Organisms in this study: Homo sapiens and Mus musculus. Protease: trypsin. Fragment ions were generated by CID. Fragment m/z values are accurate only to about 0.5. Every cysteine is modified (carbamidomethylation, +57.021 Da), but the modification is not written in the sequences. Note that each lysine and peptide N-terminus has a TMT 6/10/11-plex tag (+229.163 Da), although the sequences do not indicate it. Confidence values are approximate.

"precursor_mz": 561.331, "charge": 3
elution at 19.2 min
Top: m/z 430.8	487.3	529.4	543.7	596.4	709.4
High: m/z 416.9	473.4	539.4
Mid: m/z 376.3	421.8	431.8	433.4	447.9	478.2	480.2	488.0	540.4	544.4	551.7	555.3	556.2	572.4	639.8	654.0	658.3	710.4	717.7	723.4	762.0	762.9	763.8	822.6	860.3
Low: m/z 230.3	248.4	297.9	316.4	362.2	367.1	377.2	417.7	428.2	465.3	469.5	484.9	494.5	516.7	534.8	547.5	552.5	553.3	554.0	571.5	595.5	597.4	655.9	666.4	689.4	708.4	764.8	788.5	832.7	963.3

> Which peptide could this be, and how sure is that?
HPTTGHILGYK
Certainty: 0.99

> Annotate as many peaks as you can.
y1 376.3; y1 iso1 377.2; b6^2 430.8; b7^2 487.3; y2 539.4; y2 iso1 540.4; b8^2 543.7; precursor-H2O^3 555.3; b9^2 572.4; y3 596.4; y3 iso1 597.4; b10^2 654.0; b4 666.4; y4 709.4; y4 iso1 710.4; b5 723.4; y5 822.6

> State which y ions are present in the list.
y1, y2, y3, y4 and y5.

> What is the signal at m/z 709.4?
Peak m/z 709.4 -> y4: the last 4 residues (LGYK), charge 1+.